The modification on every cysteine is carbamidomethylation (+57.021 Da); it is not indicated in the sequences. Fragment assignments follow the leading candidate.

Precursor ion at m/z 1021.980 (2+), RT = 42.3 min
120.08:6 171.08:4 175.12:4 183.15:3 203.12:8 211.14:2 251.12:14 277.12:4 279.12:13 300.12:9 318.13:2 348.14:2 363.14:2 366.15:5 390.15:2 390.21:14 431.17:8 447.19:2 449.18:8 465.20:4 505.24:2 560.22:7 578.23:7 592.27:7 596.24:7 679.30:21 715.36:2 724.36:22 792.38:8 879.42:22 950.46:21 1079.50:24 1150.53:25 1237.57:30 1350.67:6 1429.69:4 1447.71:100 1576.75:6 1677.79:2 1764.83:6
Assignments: y1 +R at 175.12, y3 +SQ at 390.21, y4 +D at 505.24, y5 +S at 592.27, y6 +S at 679.30, y7 +L at 792.38, y8 +S at 879.42, y9 +A at 950.46, y10 +E at 1079.50, y11 +A at 1150.53, y12 +S at 1237.57, y13 +L at 1350.67, y14 +P at 1447.71, y14 2+ at 724.36, y15 +E at 1576.75, y16 +T at 1677.79, y17 +S at 1764.83, b2 +FM at 279.12, b3 +S at 366.15, b5 +TE at 596.24, y14-H2O at 1429.69, y14-H2O 2+ at 715.36, b3-H2O at 348.14, b4-H2O at 449.18, b5-H2O at 578.23, a2 at 251.12, internal PL-CO at 183.15, internal PL at 211.14, internal STE-H2O at 300.12, internal STE at 318.13, imm(F) at 120.08
Interpretation: FMSTEPLSAEASLSSDSQR 99%
Elemental formula: C84H135N23O34S
Matched intensity: 91%
From protein: RUN domain-containing protein 3A (RUNDC3A, Q59EK9)
Species: Homo sapiens
Neutral mass: 2041.945 Da
Residues the ladder does not order: F1-M2, S17-Q18

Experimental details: Organism of origin: Homo sapiens. Acquired with HCD fragmentation.